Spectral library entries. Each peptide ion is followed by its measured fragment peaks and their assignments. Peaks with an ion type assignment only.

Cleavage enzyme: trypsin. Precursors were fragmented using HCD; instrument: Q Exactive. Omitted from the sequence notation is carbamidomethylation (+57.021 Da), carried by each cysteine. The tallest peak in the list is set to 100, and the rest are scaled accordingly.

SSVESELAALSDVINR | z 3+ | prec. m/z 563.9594
147.076	10	a2
157.133	12	int. LA-CO
173.128	10	int. LS-CO
175.071	11	b2
175.119	24	y1
185.128	9	int. LA
187.108	5	int. SV
201.123	12	int. LS
203.066	5	int. SD
217.081	10	int. ES
229.118	7	int. VE
256.129	12	b3-H2O
272.135	13	y2-NH3
274.139	5	b3
289.161	16	y2
302.134	7	int. SDV
330.165	7	int. SEL
385.220	5	y3-NH3
402.245	33	y3
501.313	47	y4
601.244	7	b6-H2O
616.340	40	y5
619.255	6	b6
703.372	100	y6
714.327	5	b7-H2O
732.340	5	b7
785.365	5	b8-H2O
803.375	8	b8
816.456	26	y7
887.493	18	y8
958.530	11	y9
Match confidence: high

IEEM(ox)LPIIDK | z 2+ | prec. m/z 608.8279
84.045	3	E-H2O immonium
84.081	7	K-NH3 immonium
86.097	100	L/I immonium
102.055	5	E immonium
129.102	8	y1-H2O
130.086	5	y1-NH3
147.113	11	y1
183.149	7	int. LP-CO
211.144	8	int. LP
215.139	38	a2
243.133	19	b2
259.074	7	int. EM(ox)-H2O
262.139	14	y2
277.085	4	int. EM(ox)
324.228	4	int. LPI
372.178	3	b3
375.223	11	y3
388.116	11	int. EEM(ox)-H2O
390.168	3	int. EM(ox)L
406.128	3	int. EEM(ox)
439.254	7	int. PIID
519.210	3	b4
585.359	31	y5
698.444	7	y6
910.523	7	y8-CH4SO
974.521	8	y8
1039.564	2	y9-CH4SO
1103.565	4	y9
Match confidence: high

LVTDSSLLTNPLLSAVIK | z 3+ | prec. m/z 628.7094
130.086	9	y1-NH3
147.113	18	y1
173.128	10	int. VT-CO
183.149	17	int. PL-CO
185.165	100	a2
188.103	5	int. TN-CO
197.128	7	int. LT-H2O
198.087	7	int. TN-H2O
199.071	7	int. TD-H2O
199.180	5	int. LL-CO
201.123	13	int. VT
211.144	14	int. PL
213.160	43	b2
215.139	7	int. LT
216.098	18	int. TN
217.082	13	int. TD
227.175	6	int. LL
258.145	9	int. SAV
260.197	18	y2
270.145	10	int. SSL-H2O
286.103	7	int. TDS-H2O
288.155	6	int. SSL
296.196	6	b3-H2O
304.113	9	int. TDS
314.208	7	b3
324.228	6	int. PLL
359.265	5	y3
371.229	11	int. LSAV
420.781	30	y8²⁺
430.302	8	y4
482.297	13	int. PLLSA
498.257	7	b5-H2O
517.334	27	y5
581.366	16	int. PLLSAV
585.288	20	b6-H2O
603.298	5	b6
630.418	36	y6
698.371	20	b7-H2O
716.383	8	b7
743.502	15	y7
840.555	73	y8
954.598	15	y9
1055.647	16	y10
1168.729	8	y11
Match confidence: high

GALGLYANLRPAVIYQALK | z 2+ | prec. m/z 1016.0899
147.113	85	y1
200.103	17	int. QA
242.150	25	b3
260.196	95	y2
268.165	22	int. PAV
271.176	28	a4
292.129	57	int. YQ
299.171	100	b4
331.233	86	y3
363.166	42	int. YQA
384.260	65	a5
405.212	21	int. IYQ
412.255	40	b5
442.264	22	y4-NH3
459.292	32	y4
462.234	21	int. LYAN
547.323	22	a6
575.320	19	b6
622.355	51	y5
648.873	25	b13²⁺
735.438	19	y6
886.496	18	b17²⁺
886.996	22	b17²⁺ M+1
1002.598	33	y9
1029.583	58	b10
1126.635	20	b11
1169.683	21	a12
1197.674	20	b12
1268.745	21	a13
1296.741	51	b13
1381.831	39	a14
1385.826	19	y12
1386.827	21	y12 M+1
1409.826	66	b14
1410.827	67	b14 M+1
1456.862	29	y13
1457.864	33	y13 M+1
1544.896	21	a15
1545.897	34	a15 M+1
1572.890	44	b15
1573.892	62	b15 M+1
1619.924	30	y14
1620.929	42	y14 M+1
1672.953	20	a16
1673.957	31	a16 M+1
1700.945	29	b16
1701.951	44	b16 M+1
1743.985	30	a17
1744.991	44	a17 M+1
1771.982	30	b17
1772.986	54	b17 M+1
1886.077	24	y17-NH3
Match confidence: high

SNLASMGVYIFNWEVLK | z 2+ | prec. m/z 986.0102
136.076	18	Y immonium
147.113	8	y1
159.091	6	W immonium
174.087	5	a2
185.055	8	b2-NH3
185.128	4	int. LA
202.082	100	b2
219.080	4	int. SM
228.134	8	int. NL
254.149	5	int. LAS-H2O
260.197	12	y2
262.118	5	int. FN
272.160	5	int. LAS
287.171	7	a3
297.155	6	b3-H2O
298.139	4	b3-NH3
299.171	4	int. NLA
301.129	8	int. NW
315.166	56	b3
316.129	6	int. WE
320.160	4	int. GVY
359.265	9	y3
369.176	5	b4-NH3
386.203	10	b4
415.198	7	int. WEV
424.219	6	int. YIF
430.171	7	int. NWE
448.198	4	int. FNW
455.224	5	b5-H2O
473.236	8	b5
488.308	12	y4
529.240	5	int. NWEV
577.239	5	int. FNWE
586.263	4	b6-H2O
644.270	4	b7-NH3
661.294	4	b7
674.386	11	y5
788.430	12	y6
935.501	22	y7
1048.585	11	y8
1211.646	26	y9
1212.648	27	y9 M+1
1310.712	6	y10
1311.720	6	y10 M+1
1367.735	20	y11
1368.738	27	y11 M+1
1498.778	6	y12
1499.779	9	y12 M+1
1585.808	12	y13
1586.814	18	y13 M+1
1656.839	6	y14
1657.844	7	y14 M+1
Match confidence: high